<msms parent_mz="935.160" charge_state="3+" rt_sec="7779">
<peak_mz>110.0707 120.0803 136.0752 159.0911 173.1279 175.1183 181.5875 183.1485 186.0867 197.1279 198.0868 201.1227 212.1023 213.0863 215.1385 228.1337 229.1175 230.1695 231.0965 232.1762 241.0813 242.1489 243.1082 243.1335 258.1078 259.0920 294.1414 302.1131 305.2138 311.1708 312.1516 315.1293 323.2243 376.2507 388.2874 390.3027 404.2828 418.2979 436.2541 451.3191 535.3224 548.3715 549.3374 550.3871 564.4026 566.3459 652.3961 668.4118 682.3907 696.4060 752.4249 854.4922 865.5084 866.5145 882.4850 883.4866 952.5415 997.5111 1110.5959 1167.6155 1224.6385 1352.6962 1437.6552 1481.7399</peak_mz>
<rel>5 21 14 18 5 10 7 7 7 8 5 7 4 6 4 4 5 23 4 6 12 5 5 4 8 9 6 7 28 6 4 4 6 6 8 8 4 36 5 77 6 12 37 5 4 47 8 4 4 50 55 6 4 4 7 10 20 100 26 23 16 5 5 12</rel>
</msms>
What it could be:
* (+304.21)-LMFWDLGGQEELQSLWDK(+304.21) [0.99]
Monoisotopic mass: 2802.4548 Da; Explained intensity: 78%; Source protein: ADP-ribosylation factor-related protein 1 (Arfrp1, Q8BXL7); Protein's organism: Mus musculus; Observed mass: 2802.458 Da
Peak assignments: 120.0803: imm. F, 159.0911: imm. W, 173.1279: internal-SL-CO, 186.0867: internal-GQ, 201.1227: internal-SL, 215.1385: internal-EL-CO, 228.1337: internal-LGG, 229.1175: internal-DL, 231.0965: internal-EE-CO, 241.0813: internal-EE-H2O, 242.1489: internal-LQ, 243.1082: internal-GGQ, 243.1335: internal-EL, 258.1078: internal-QE, 259.0920: internal-EE, 302.1131: internal-WD, 305.2138: whole tag, 315.1293: internal-GQE, 390.3027: a1, 418.2979: b1, 451.3191: y1, 549.3374: b2, 566.3459: y2, 668.4118: a3, 696.4060: b3, 752.4249: y3, 854.4922: a4, 865.5084: y4, 866.5145: y4 isotope, 882.4850: b4, 952.5415: y5, 997.5111: b5, 1110.5959: b6, 1167.6155: b7, 1224.6385: b8, 1352.6962: b9, 1481.7399: b10

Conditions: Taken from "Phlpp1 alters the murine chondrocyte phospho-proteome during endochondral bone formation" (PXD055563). Material from Mus musculus was analysed. Experimental condition: material: chondrocytes; extract: total protein (unenriched); fraction: 03. For digestion, trypsin was used. Instrument: Orbitrap Fusion Lumos.